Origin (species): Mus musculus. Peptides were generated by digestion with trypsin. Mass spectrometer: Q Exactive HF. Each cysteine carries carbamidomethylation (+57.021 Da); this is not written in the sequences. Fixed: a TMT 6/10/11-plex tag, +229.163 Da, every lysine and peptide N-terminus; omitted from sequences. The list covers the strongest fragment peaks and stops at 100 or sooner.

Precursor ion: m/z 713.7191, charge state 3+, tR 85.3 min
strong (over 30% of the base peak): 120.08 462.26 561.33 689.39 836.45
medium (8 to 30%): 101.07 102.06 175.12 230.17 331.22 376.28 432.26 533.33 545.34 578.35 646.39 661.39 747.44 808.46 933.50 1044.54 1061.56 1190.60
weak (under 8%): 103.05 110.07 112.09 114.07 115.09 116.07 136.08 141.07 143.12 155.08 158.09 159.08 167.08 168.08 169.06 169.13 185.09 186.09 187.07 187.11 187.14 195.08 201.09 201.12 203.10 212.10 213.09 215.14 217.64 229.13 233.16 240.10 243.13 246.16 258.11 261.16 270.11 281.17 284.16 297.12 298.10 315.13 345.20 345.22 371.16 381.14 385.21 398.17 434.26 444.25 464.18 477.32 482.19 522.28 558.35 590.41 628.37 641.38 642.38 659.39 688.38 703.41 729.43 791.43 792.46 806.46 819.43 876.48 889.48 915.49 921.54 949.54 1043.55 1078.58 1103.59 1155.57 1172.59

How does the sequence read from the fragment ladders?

Precursor m/z = 713.7191, charge = 3+, neutral mass = 2138.135 Da.

y ions: C-terminus first, starting mass water plus a proton (19.018):
y1 175.12: +156.10 = R
y2 246.16: +71.04 = A
y3 345.22: +99.06 = V
y4 432.26: +87.04 = S
y5 545.34: +113.08 = L/I
y6 646.39: +101.05 = T
y7 747.44: +101.05 = T
y8 876.48: +129.04 = E
y9 933.50: +57.02 = G
y10 1061.56: +128.06 = Q
y11 1190.60: +129.04 = E
Interval from the last y ion to the full peptide (MH+): 948.54 = an unresolved gap

For the b series, read from the N-terminus and start from a proton (1.007):
b1 331.22: +330.21 = T with the terminal +229.16
b2 462.26: +131.04 = M
b3 561.33: +99.07 = V
b4 689.39: +128.06 = Q
b5 836.45: +147.06 = F
b6 949.54: +113.09 = L/I
b7 1078.58: +129.04 = E

Assigned peptide TMVQFLEQGETTLSVAR, theoretical mass 2138.124 Da. The mass differences alone cannot distinguish L from I.

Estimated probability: 0.99
Fragment matches: 689.39 b4, 120.08 imm(F), 561.33 b3, 836.45 b5, 462.26 b2, 933.50 y9, 175.12 y1, 747.44 y7, 230.17 whole tag, 432.26 y4, 101.07 imm(Q), 331.22 b1, 808.46 a5, 661.39 a4, 646.39 y6, 545.34 y5, 1061.56 y10, 102.06 imm(E), 533.33 a3, 1190.60 y11, 1044.54 y10-NH3, 246.16 y2, 233.16 internal-FL-CO, 876.48 y8, 949.54 b6, 240.10 internal-EQ-H2O, 229.13 y2-NH3, 158.09 y1-NH3, 434.26 a2, 185.09 internal-TT-H2O, 345.22 y3, 187.07 internal-GE, 243.13 internal-LE, 215.14 internal-TL, 1078.58 b7, 915.49 y9-H2O, 297.12 internal-EQG-H2O, 1043.55 y10-H2O, 1172.59 y11-H2O, 159.08 internal-GE-CO, 112.09 imm(R-NH3), 169.06 internal-GE-H2O, 258.11 internal-EQ, 187.14 internal-TL-CO, 261.16 internal-FL, 186.09 internal-QG, 187.11 internal-SV, 729.43 y7-H2O, 315.13 internal-EQG, 921.54 a6, 203.10 internal-TT, 201.12 internal-LS, 522.28 y10-H2O²⁺, 819.43 b5-NH3, 444.25 b2-H2O